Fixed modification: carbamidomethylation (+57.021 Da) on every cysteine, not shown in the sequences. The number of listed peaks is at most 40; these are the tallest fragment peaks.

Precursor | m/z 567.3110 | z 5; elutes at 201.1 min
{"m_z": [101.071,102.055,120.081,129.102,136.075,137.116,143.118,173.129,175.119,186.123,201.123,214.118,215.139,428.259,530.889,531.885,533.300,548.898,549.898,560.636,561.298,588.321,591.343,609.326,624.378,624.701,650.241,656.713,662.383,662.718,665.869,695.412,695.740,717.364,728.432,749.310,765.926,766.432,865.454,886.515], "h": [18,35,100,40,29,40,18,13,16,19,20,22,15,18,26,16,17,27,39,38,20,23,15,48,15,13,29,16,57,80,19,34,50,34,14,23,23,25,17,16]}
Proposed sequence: TM(ox)QGSEVVNVLKSLLSNLDEVKKER, probability 90%
Chemical formula: C120H210N34O42S; Calculated monoisotopic mass: 2831.5063 Da; Error: +4.4 ppm; Cleavages seen: 8 of 24; Species: Homo sapiens; Order not shown by the fragments: T1-E6, N9-V10, L11-K12, S13-L14, S16-E24
Ions assigned: {"101.07": "immonium Q", "102.06": "immonium E", "175.12": "y1", "591.34": "y15 3+", "609.33": "y10 2+", "650.24": "b6", "662.38": "y17 3+", "662.72": "y17 3+ M+1", "665.87": "y11 2+", "695.41": "y18 3+", "728.43": "y19 3+", "749.31": "b7", "765.93": "y13 2+", "766.43": "y13 2+ M+1", "886.52": "y15 2+"}

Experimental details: The sample derives from Homo sapiens. Sample conditions: material: prostate tissue (FFPE radical prostatectomy); extract: whole cell protein extract, SAX fractionated; method: Super-SILAC spike-in reference, Q Exactive. Protein cleavage by trypsin. Fragmentation: HCD.